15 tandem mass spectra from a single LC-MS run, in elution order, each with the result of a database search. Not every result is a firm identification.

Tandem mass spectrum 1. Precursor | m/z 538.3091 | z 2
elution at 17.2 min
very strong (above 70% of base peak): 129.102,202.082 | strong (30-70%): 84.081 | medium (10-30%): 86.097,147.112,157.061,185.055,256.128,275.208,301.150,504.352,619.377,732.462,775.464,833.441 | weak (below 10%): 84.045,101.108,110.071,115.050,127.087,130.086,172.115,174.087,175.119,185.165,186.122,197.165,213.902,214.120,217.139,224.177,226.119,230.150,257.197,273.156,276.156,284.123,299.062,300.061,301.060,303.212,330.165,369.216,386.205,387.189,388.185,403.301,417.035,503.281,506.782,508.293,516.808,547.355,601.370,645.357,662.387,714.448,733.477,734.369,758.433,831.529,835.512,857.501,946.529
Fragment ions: none
Assignment: none found
Neutral mass: 1074.604 Da

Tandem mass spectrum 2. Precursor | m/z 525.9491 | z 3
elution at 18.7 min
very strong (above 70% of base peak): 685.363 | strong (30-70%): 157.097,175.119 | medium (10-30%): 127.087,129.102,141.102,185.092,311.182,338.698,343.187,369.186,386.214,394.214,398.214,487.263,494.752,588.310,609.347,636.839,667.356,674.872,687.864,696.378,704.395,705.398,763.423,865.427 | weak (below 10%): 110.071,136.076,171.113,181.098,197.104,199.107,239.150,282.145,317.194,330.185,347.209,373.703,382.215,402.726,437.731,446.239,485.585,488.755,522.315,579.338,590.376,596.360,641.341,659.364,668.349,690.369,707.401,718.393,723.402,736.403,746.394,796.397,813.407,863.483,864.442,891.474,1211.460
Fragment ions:
ion	m/z
y1 +R	175.119
y3 +PN	386.214
y4 +T	487.263
y5 +T	588.310
y6 +P	685.363
y6^2	343.187
y12^2	696.378
b2 +SP	185.092
b4 +GR	398.214
b7 +PPK(+43.01)	763.423
b7^2	382.215
b8 +Q	891.474
b8^2	446.239
y3-NH3	369.186
y6-H2O	667.356
y7-NH3	796.397
y11-NH3^2	659.364
y12-NH3^2	687.864
y13-NH3^2	736.403
b7-NH3	746.394
b7-NH3^2	373.703
b8-NH3^2	437.731
a2	157.097
a8	863.483
int(PT-CO)	171.113
int(PT-H2O)	181.098
int(PT)	199.107
int(PGR)	311.182
int(RPPK(+43.01))	522.315
Assignment: SPGRPPK(+43.01)QPTTPNR
Estimated confidence: 90%
Neutral mass: 1574.825 Da
Residues the ladder does not order: S1-P2, G3-R4, P5-K7, P12-N13

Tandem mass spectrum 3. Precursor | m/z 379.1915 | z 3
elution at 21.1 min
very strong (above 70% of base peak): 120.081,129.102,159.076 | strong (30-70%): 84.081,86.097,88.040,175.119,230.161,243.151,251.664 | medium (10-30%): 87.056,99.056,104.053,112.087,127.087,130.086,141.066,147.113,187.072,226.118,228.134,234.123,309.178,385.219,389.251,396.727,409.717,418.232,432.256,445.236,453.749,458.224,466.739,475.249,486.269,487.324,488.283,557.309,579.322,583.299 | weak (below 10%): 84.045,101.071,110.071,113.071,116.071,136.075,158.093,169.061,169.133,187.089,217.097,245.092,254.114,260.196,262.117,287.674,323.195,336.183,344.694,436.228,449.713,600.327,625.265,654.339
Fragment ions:
ion	m/z
y1 +R	175.119
y3^2 +K(+43.01)R	251.664
y4^2 +D	309.178
y5^2 +A	344.694
y6^2 +F	418.232
y7^2 +N	475.249
b2 +DA	187.072
y1-NH3	158.093
y3-NH3^2	243.151
y4-NH3	600.327
y5-NH3^2	336.183
y6-NH3^2	409.717
y7-NH3^2	466.739
b2-H2O	169.061
a1	88.040
a2	159.076
int(NF-CO)	234.123
int(NF)	262.117
N immonium	87.056
R-NH3 immonium	112.087
F immonium	120.081
Assignment: DANFADK(+43.01)RR
Estimated confidence: 85%
Neutral mass: 1134.553 Da
Residues the ladder does not order: D1-A2, K7-R8

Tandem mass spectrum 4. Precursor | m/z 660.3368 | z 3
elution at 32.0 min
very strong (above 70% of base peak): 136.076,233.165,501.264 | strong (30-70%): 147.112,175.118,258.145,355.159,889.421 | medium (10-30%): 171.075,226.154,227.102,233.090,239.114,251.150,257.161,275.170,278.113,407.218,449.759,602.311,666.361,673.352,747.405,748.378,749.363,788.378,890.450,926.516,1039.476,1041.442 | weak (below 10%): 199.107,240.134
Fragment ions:
ion	m/z
y1 +K	147.112
y2 +Q	275.170
y4 +PE	501.264
y5 +T	602.311
y6 +A	673.352
y7 +D	788.378
y8 +T	889.421
b7^2	407.218
b8 +L	926.516
y2-H2O	257.161
y2-NH3	258.145
a2	233.165
int(TP)	199.107
int(PE)	227.102
int(TH)	239.114
int(PEQ)	355.159
Y immonium	136.076
Assignment: FIKTHEGLYTDATPEQK as its M+1 isotope
Estimated confidence: 99%
Neutral mass: 1977.989 Da (M+1 peak)
Residues the ladder does not order: F1-G7, P14-E15

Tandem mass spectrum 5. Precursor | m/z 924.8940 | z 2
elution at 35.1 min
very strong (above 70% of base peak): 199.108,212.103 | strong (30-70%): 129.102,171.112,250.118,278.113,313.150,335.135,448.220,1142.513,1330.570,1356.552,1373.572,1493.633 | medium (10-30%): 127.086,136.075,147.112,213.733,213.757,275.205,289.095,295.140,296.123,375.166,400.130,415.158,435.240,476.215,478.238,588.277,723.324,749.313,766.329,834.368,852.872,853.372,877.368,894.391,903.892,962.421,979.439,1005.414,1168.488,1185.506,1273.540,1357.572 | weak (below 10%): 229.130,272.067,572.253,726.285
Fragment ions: none
Assignment: unknown
Neutral mass: 1847.773 Da

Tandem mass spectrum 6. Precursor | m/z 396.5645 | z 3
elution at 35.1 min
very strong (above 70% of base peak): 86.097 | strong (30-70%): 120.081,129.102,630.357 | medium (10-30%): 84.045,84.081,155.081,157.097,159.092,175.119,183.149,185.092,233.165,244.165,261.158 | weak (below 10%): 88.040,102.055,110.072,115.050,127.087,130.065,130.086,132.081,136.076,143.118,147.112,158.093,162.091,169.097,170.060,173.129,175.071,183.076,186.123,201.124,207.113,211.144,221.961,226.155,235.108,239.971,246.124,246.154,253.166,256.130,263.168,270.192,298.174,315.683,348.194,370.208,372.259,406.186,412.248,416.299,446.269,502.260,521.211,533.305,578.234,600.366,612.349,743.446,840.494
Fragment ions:
ion	m/z
y1 +K	147.112
y4 +K(+57.02)GG	446.269
y5 +S	533.305
y6 +P	630.357
y6^2	315.683
y7 +L	743.446
y8 +P	840.494
b2 +IF	261.158
b3 +S	348.194
y1-H2O	129.102
y1-NH3	130.086
y2-H2O	186.123
y6-H2O	612.349
a2	233.165
int(GG)	115.050
int(SP-CO)	157.097
int(PL-CO)	183.149
int(SP)	185.092
int(FS-CO)	207.113
int(PL)	211.144
int(FS)	235.108
int(SPL)	298.174
int(PSK(+57.02))	370.208
K-NH3 immonium	84.081
L/I immonium	86.097
F immonium	120.081
Assignment: IFSPLPSK(+57.02)GGK
Estimated confidence: 75%
Neutral mass: 1186.672 Da

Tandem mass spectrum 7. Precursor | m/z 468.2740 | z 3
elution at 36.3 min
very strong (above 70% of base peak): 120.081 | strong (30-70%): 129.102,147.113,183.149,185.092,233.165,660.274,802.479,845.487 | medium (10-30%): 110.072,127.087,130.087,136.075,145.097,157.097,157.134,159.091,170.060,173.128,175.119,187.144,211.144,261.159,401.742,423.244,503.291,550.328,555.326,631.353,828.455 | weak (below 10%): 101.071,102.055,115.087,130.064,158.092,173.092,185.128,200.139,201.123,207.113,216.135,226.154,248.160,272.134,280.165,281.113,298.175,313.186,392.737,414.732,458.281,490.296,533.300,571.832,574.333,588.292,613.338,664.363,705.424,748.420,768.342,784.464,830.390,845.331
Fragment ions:
ion	m/z
y1 +K	147.113
y2 +T	248.160
y5 +GGK	490.296
y7 +SK	705.424
y8 +P	802.479
y8^2	401.742
y9^2 +L	458.281
y11^2 +SP	550.328
b1 +(+43.01)-I	157.097
y1-NH3	130.087
y8-H2O	784.464
y8-H2O^2	392.737
a1	129.102
int(SPL-H2O)	280.165
int(SPL)	298.175
int(PSK)	313.186
int(PSKGGK)	555.326
F immonium	120.081
Assignment: (+43.01)-IFSPLPSKGGKTK
Estimated confidence: 60%
Neutral mass: 1401.800 Da

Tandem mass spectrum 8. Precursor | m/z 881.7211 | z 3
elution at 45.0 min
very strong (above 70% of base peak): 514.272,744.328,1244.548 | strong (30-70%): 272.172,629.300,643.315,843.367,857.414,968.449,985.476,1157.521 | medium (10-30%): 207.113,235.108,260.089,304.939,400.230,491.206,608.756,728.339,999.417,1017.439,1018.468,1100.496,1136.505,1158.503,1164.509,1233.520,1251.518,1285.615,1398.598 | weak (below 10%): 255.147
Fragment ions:
ion	m/z
y2 +PR	272.172
y3 +Q	400.230
y4 +N	514.272
y5 +D	629.300
y6 +D	744.328
y7 +I	857.414
y8 +Q	985.476
y9 +D	1100.496
y10 +G	1157.521
y11 +S	1244.548
b7	728.339
b8 +D	843.367
b10 +SS	1017.439
b11 +F	1164.509
b12 +S	1251.518
b13 +F	1398.598
y2-NH3	255.147
y8-NH3	968.449
b10-H2O	999.417
b12-H2O	1233.520
a11	1136.505
int(SF-CO)	207.113
int(SF)	235.108
int(SGD)	260.089
Assignment: SGGRNQQDSSFSFSGDQIDDNQPR as its M+1 isotope
Estimated confidence: 99%
Neutral mass: 2642.141 Da (M+1 peak)
Residues the ladder does not order: S1-Q7, P23-R24

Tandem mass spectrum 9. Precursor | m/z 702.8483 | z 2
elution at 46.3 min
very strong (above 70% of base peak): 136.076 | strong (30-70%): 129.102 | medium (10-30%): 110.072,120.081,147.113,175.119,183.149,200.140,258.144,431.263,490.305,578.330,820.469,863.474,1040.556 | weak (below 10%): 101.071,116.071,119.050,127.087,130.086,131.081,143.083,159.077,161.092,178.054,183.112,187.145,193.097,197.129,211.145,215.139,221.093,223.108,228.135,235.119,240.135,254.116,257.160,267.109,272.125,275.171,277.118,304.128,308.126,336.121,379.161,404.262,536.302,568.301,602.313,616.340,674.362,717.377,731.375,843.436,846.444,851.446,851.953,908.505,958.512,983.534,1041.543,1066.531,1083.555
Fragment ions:
ion	m/z
y1 +K	147.113
y2 +Q	275.171
y4 +GV	431.263
y5 +F	578.330
y8 +GGK(+43.01)	863.474
y10 +GY	1083.555
b2 +AS	159.077
b4 +YG	379.161
y1-H2O	129.102
y1-NH3	130.086
y2-H2O	257.160
y2-NH3	258.144
y8-NH3	846.444
y10-NH3	1066.531
b3-H2O	304.128
a2	131.081
int(SYG)	308.126
Q immonium	101.071
F immonium	120.081
Y immonium	136.076
Assignment: ASYGYGGK(+43.01)FGVQK
Estimated confidence: 85%
Neutral mass: 1403.682 Da
Residues the ladder does not order: A1-S2, G6-K8, G10-V11

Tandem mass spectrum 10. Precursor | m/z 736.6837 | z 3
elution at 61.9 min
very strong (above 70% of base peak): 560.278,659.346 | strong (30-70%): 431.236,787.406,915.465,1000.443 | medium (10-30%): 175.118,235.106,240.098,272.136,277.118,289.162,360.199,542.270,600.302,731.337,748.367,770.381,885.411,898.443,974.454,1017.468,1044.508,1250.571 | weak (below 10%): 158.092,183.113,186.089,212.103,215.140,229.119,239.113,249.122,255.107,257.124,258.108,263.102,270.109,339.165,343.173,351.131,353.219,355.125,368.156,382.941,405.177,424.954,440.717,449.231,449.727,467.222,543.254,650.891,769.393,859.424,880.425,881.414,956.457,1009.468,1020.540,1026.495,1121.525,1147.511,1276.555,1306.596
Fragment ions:
ion	m/z
y1 +R	175.118
y2 +N	289.162
y3 +A	360.199
y4 +A	431.236
y5 +E	560.278
y6 +V	659.346
y7 +Q	787.406
y8 +Q	915.465
y9 +E	1044.508
y11 +DF	1306.596
b5	600.302
b6 +M	731.337
b8 +K(+43.01)D	1017.468
y1-NH3	158.092
y2-NH3	272.136
y3-NH3	343.173
y5-H2O	542.270
y5-NH3	543.254
y7-H2O	769.393
y7-NH3	770.381
y8-NH3	898.443
y8-H2O^2	449.231
y8-NH3^2	449.727
y9-H2O	1026.495
b3-H2O	353.219
b7-NH3	885.411
b8-NH3	1000.443
b9-NH3	1147.511
b10-NH3	1276.555
int(AN)	186.089
int(VE)	229.119
int(DF-CO)	235.106
int(EQ-H2O)	240.098
int(FE-CO)	249.122
int(QQ)	257.124
int(EQ)	258.108
int(DF)	263.102
int(FE)	277.118
int(FEQ)	405.177
Assignment: KLENDMK(+43.01)DFEQQVEAANR
Estimated confidence: 90%
Neutral mass: 2207.029 Da
Residues the ladder does not order: K1-D5

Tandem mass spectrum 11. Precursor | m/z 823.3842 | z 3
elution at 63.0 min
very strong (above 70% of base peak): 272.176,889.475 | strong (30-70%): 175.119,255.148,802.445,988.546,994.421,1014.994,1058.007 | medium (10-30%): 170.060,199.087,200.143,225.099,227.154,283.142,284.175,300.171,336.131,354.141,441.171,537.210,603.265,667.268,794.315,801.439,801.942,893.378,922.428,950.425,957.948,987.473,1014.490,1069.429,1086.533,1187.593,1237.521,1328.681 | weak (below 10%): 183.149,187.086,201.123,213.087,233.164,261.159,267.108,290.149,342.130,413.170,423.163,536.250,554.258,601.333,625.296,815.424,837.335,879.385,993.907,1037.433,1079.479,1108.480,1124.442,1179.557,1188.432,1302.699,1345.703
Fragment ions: none
Assignment: no peptide assigned
Neutral mass: 2467.131 Da

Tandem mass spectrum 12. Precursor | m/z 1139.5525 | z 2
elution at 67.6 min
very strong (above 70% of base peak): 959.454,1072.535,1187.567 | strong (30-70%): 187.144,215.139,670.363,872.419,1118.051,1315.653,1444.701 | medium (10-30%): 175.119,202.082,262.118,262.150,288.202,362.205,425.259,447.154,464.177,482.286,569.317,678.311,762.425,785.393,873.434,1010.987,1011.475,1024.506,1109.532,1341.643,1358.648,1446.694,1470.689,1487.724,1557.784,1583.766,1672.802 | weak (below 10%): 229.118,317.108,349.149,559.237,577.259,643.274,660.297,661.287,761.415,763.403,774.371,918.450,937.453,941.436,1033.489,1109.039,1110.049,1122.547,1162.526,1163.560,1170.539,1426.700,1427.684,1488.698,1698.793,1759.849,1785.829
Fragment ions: none
Assignment: unassigned
Neutral mass: 2277.090 Da

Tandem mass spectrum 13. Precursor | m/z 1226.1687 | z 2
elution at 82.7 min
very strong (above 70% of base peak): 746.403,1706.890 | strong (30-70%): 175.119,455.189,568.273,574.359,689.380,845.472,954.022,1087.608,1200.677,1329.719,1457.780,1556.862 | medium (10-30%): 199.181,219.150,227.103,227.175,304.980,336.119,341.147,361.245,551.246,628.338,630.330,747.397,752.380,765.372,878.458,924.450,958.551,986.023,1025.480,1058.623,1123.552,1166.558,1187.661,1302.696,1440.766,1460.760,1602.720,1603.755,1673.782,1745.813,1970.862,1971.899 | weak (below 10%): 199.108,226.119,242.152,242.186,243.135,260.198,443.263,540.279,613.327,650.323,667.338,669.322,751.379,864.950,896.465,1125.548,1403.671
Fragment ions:
ion	m/z
y2 +LK	260.198
y3 +T	361.245
y5 +NV	574.359
y6 +N(+0.98)	689.380
y7 +G	746.403
y8 +V	845.472
y9 +I	958.551
y10 +E	1087.608
y11 +I	1200.677
y12 +E	1329.719
y13 +Q	1457.780
y14 +V	1556.862
b2 +LL	227.175
y2-H2O	242.186
y13-NH3	1440.766
b7-NH3	765.372
b8-NH3	878.458
a2	199.181
int(TP)	199.108
int(PE)	227.103
int(EI)	243.135
int(PEN)	341.147
int(PENN)	455.189
int(PENNI)	568.273
int(PENNIV)	667.338
Assignment: LLTPENNIVQEIEIVGN(+0.98)NVTLK
Estimated confidence: 95%
Neutral mass: 2450.323 Da
Residues the ladder does not order: T3-I8, N18-V19, L21-K22

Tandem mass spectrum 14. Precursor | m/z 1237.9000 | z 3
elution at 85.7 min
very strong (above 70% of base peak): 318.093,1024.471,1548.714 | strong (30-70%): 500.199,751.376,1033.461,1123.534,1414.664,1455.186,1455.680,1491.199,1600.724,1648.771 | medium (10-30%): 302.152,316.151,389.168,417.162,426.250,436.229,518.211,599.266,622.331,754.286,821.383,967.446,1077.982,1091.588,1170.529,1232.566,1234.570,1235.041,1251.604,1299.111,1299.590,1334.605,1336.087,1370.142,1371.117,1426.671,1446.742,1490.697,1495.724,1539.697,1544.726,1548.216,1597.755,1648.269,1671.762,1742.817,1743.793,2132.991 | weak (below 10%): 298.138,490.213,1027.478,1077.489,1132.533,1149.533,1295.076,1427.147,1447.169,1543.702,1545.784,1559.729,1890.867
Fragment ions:
ion	m/z
y3 +FNR	436.229
y5 +SV	622.331
y6 +E	751.376
y8 +TD	967.446
y9 +G	1024.471
y10 +V	1123.534
y11 +Q	1251.604
y12 +Y	1414.664
y13 +E	1543.702
y14 +G	1600.724
y15 +A	1671.762
y16 +A	1742.817
y19^2 +E(+21.98)LF	1077.489
y21^2 +AD	1170.529
y22^2 +E	1235.041
y23^2 +K	1299.111
y24^2 +A	1334.605
y25^2 +A	1370.142
y26^2 +L	1426.671
y27^2 +G	1455.186
y28^2 +A	1490.697
y29^2 +D	1548.216
y30^2 +V	1597.755
y31^2 +T	1648.269
b3 +SDD	318.093
b4 +V	417.162
b5 +T	518.211
b23^2	1149.533
b25^2 +YQ	1295.076
y11-NH3	1234.570
y29-NH3^2	1539.697
b5-H2O	500.199
b6-H2O	599.266
b26-NH3^2	1336.087
a4	389.168
a5	490.213
int(DVT-H2O)	298.138
int(DVT)	316.151
y27^2 isotope	1455.680
y28^2 isotope	1491.199
y29^2 isotope	1548.714
y31^2 isotope	1648.771
Assignment: SDDVTVDAGLAAKEADELFAAGEYQVGTDESVFNR and a sodium ion in place of a proton (+21.982 Da), position not fixed by the fragments
Estimated confidence: 90%
Neutral mass: 3710.678 Da

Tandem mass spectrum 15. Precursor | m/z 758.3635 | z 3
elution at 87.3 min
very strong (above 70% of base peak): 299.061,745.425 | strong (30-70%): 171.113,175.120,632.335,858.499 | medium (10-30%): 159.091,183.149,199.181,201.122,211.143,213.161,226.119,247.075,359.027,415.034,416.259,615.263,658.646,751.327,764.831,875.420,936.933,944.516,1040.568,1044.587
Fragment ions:
ion	m/z
y1 +R	175.120
y3 +LQ	416.259
y5 +SE	632.335
y6 +L	745.425
y7 +L	858.499
y8 +W	1044.587
y15^2	936.933
y16^3 +T	658.646
b2 +GL	171.113
b11^2	615.263
b13^2 +WL	764.831
int(LS)	201.122
W immonium	159.091
Assignment: GLETAEKGFEEWLLSELQR with a calcium ion in place of two protons (+37.947 Da); the site is not settled
Estimated confidence: 40%
Neutral mass: 2272.069 Da

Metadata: Source species: Dreissena polymorpha. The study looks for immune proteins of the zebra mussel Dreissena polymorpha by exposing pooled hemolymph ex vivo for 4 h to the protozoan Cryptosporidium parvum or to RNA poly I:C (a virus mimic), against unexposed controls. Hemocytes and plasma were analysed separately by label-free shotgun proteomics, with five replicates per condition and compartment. The peptides come from proteins digested with trypsin. Acquisition was done on Q Exactive HF.